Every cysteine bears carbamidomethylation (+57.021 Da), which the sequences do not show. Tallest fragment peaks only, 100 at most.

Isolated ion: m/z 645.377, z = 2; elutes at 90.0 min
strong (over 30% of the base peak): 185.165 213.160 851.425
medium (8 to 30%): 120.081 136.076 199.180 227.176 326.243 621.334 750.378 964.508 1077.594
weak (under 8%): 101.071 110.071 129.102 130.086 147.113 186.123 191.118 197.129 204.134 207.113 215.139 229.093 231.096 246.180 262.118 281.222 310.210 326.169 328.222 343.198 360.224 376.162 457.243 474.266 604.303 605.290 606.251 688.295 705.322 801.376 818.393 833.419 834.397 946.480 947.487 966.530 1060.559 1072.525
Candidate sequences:
#1 IVIITEFNNVK | 0.99
PTMs: none
Molecular formula: C60H100N14O17
Theoretical neutral mass: 1288.7391 Da
Protein match: Chemotaxis protein CheV3 (cheV3, O25154)
Labelled peaks: 213.160 (b2), 185.165 (a2), 851.425 (y7), 199.180 (internal II-CO), 326.243 (b3), 964.508 (y8), 1077.594 (y9), 621.334 (y5), 750.378 (y6), 227.176 (internal II), 120.081 (imm. F), 147.113 (y1), 474.266 (y4), 129.102 (y1-H2O), 360.224 (y3), 130.086 (y1-NH3), 231.096 (internal TE), 834.397 (y7-NH3), 457.243 (y4-NH3), 215.139 (internal IT), 229.093 (internal NN), 1060.559 (y9-NH3), 947.487 (y8-NH3), 376.162 (internal FNN), 328.222 (internal IIT), 246.180 (y2), 343.198 (y3-NH3), 262.118 (internal FN), 604.303 (y5-NH3), 833.419 (y7-H2O), 197.129 (internal IT-H2O), 310.210 (internal IIT-H2O)

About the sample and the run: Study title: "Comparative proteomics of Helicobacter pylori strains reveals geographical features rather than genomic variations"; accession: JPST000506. Sample conditions: organism: Helicobacter pylori. Digest: trypsin.